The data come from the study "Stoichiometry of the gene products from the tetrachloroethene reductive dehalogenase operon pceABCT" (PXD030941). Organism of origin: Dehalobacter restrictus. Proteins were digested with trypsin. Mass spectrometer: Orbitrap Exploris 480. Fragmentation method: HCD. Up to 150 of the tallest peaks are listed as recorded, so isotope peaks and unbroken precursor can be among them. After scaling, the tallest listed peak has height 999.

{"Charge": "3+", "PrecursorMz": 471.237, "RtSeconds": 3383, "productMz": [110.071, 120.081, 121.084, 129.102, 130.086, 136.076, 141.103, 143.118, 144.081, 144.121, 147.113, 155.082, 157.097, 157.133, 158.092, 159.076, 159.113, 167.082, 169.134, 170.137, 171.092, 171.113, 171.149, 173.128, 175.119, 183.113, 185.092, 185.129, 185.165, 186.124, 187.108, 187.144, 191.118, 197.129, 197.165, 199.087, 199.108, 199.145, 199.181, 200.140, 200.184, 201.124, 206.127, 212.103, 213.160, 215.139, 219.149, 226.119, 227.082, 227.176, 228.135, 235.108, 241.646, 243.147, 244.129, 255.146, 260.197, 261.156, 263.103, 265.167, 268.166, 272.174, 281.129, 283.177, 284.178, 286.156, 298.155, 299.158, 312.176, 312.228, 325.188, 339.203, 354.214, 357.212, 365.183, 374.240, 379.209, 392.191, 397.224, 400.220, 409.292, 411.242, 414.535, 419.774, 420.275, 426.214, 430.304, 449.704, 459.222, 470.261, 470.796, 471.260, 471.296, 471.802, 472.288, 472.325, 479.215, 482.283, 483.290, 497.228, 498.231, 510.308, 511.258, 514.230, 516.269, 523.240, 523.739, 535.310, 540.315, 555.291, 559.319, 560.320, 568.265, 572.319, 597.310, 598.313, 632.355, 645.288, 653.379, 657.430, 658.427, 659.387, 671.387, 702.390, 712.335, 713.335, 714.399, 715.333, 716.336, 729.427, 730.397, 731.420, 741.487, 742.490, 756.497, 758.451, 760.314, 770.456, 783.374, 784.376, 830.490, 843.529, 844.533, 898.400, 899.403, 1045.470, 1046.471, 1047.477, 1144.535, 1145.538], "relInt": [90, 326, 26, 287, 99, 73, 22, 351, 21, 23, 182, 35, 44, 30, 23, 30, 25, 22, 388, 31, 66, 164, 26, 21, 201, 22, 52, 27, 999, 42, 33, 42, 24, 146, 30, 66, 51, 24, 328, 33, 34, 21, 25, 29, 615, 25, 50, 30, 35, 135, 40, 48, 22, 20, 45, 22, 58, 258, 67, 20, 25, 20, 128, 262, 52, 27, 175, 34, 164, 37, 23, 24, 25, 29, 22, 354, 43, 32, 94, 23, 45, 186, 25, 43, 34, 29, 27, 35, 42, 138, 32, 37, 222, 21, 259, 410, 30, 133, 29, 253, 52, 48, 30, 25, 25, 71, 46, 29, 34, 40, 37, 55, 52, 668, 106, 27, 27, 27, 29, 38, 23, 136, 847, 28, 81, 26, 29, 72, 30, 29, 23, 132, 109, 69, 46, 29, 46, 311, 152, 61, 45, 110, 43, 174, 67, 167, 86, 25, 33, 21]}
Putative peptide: GIPVFDADDAVHR
Confidence in the match: very strong
Modified residues: none | Molecular formula: C62H94N18O20 | Theoretical neutral mass: 1410.6892 Da | Backbone bonds with an ion: 11 of 12 | Protein: Dephospho-CoA kinase (coaE, A0A857DJK6) | Taxon: Dehalobacter restrictus | Observed mass: 1410.689 Da | Order not shown by the fragments: G1-I2
Peak annotations:
110.071,H immonium
120.081,F immonium
121.084,F immonium 13C
143.118,a2
144.121,a2 13C
158.092,y1-NH3
171.113,b2
175.119,y1
206.127,y3++
241.646,y4++
268.166,b3
312.176,y2
392.191,y7++
411.242,y3
414.535,y11+++
449.704,y8++
459.222,PVFD internal
482.283,y4
483.290,y4 13C
514.230,y9-H2O++
523.240,y9++
523.739,y9++ 13C
597.310,y5
598.313,y5 13C
645.288,PVFDAD internal
712.335,y6
713.335,y6 13C
783.374,y7
784.376,y7 13C
898.400,y8
899.403,y8 13C
1045.470,y9
1046.471,y9 13C
1047.477,y9 13C2
1144.535,y10
1145.538,y10 13C